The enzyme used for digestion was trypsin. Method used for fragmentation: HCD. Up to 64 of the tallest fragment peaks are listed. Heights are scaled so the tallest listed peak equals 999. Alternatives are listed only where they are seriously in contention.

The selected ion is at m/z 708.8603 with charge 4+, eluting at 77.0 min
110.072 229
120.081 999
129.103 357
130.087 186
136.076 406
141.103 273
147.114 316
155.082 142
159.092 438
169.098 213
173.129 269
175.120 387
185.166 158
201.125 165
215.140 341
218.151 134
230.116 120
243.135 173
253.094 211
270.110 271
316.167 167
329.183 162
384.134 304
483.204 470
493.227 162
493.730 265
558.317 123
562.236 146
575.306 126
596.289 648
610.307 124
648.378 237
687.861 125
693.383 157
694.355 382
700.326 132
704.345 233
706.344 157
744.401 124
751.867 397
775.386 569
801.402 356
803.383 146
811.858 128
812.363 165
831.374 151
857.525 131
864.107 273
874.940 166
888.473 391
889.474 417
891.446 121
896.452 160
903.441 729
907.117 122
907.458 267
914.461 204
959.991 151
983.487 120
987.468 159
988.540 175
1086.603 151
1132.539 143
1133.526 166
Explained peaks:
175.120: y1 +R
694.355: y11²⁺
751.867: y12²⁺ +D
801.402: y13²⁺ +V
874.940: y14²⁺ +F
903.441: y15²⁺ +G
959.991: y16²⁺ +L
864.107: y22³⁺
907.117: y23³⁺ +E
243.135: b2 +LE
700.326: b6
914.461: b8 +IT
896.452: b8-H2O
215.140: a2
120.081: Imm-F
907.458: y23³⁺ isotope
ID: LEGERDITLGFVDLLRDDFVEQD[Dehydrated]R
Confidence: outside chance
Also possible: LEGERDITLGFVDLLRDDFVE[Dehydrated]QDR [outside chance]
Same sequence; the site is what is uncertain.
Neutral mass: 2831.412 Da